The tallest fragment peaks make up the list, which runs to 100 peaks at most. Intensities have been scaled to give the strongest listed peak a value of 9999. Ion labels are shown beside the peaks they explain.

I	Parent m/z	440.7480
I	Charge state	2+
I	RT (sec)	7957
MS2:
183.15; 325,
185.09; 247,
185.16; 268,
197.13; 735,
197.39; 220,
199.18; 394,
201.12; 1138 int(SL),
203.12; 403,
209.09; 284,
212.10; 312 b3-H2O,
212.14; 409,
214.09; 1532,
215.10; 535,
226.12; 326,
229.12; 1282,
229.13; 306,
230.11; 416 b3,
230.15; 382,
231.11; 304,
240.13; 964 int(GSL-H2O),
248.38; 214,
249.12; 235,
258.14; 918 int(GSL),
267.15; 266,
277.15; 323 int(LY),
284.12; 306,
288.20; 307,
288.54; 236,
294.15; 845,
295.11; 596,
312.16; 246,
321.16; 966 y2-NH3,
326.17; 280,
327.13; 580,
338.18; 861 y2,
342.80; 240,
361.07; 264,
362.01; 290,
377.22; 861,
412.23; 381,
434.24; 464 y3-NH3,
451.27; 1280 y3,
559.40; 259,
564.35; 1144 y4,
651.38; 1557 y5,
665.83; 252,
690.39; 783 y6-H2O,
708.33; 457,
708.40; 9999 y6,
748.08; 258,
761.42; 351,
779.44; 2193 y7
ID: TAGSLLYR
Confidence in the match: 99%
Mods: none
Calculated mass: 879.4814 Da
Precursor error: +0.0 ppm
Explained intensity: 60%
Bond coverage: 6 of 7
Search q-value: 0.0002
Source protein: Sulfur oxidation protein SoxB (soxB, Q8KDM5)
Taxon: Chlorobaculum tepidum
Termini: one end was not made by the enzyme
Order not shown by the fragments: Y7-R8

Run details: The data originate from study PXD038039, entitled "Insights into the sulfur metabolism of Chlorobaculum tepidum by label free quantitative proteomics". organism=Chlorobaculum tepidum TLS. Conditions of this sample: material: whole cell lysate; time: 40 hours post incubation. The protein sample was treated with trypsin for digestion. Fragmentation = HCD.